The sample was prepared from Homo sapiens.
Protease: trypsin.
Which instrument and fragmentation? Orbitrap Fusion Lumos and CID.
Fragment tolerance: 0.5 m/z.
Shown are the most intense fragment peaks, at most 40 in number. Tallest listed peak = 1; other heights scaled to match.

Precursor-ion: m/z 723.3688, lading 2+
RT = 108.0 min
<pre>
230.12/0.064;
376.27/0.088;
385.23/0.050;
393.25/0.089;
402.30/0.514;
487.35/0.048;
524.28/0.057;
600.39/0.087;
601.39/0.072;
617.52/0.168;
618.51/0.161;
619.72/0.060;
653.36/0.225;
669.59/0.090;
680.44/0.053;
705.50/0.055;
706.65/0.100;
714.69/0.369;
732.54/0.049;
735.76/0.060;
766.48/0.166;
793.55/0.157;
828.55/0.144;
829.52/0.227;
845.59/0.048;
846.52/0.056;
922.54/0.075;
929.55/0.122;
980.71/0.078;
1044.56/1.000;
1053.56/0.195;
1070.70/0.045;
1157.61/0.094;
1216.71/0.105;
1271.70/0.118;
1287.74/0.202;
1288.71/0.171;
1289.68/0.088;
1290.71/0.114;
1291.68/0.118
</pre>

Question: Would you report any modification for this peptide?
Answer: Modified: yes (a TMT 6/10/11-plex tag on the N-terminus).

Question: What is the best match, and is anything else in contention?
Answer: (tmt)-YMELYDLNR
Confidence: 99%

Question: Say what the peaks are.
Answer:
- y3-NH3, 385.23
- b1, 393.25
- y3, 402.30
- b2, 524.28
- b3, 653.36
- y5, 680.44
- precursor-H2O++, 714.69
- b4, 766.48
- y6, 793.55
- y7, 922.54
- b5, 929.55
- b6, 1044.56
- y8, 1053.56
- b7, 1157.61
- b8, 1271.70

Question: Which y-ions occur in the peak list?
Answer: y3, y5, y6, y7 and y8.

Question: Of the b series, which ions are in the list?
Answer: b1, b2, b3, b4, b5, b6, b7 and b8.